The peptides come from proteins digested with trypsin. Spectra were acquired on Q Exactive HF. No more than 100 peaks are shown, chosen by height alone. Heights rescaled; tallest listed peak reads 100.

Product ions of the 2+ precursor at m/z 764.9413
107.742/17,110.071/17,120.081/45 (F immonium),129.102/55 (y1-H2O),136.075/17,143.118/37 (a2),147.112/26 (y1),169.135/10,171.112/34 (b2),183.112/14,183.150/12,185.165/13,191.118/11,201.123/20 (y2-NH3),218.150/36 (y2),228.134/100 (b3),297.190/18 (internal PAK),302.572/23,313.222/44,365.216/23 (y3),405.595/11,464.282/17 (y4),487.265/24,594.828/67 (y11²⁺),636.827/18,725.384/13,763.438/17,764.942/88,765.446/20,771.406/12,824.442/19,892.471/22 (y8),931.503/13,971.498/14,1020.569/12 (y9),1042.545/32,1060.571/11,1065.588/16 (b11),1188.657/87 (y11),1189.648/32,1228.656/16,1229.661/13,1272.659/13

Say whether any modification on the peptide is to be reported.
No, none.

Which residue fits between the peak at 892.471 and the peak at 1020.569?
The step is 128.098; lysine (K) has residue mass 128.095 and matches it.

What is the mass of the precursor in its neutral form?
The calculation (m/z − 1.00728) × 2 returns 1527.868 Da.

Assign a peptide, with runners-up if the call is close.
GLGLPAKEIADVFAK
Reliability: almost certain, 99%
Competing matches: none

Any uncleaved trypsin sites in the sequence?
Yes; the enzyme missed 1, after K7.

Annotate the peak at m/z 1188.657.
The peak at m/z 1188.657 comes from y11, that is, the last 11 residues (PAKEIADVFAK), charge 1+.

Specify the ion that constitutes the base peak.
m/z 228.134 is assigned as b3, that is, the first 3 residues (GLG), charge 1+.

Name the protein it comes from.
6-phosphogluconate dehydrogenase, decarboxylating (ASPBRDRAFT_70964, A0A1L9V0W5), residues 227 to 241.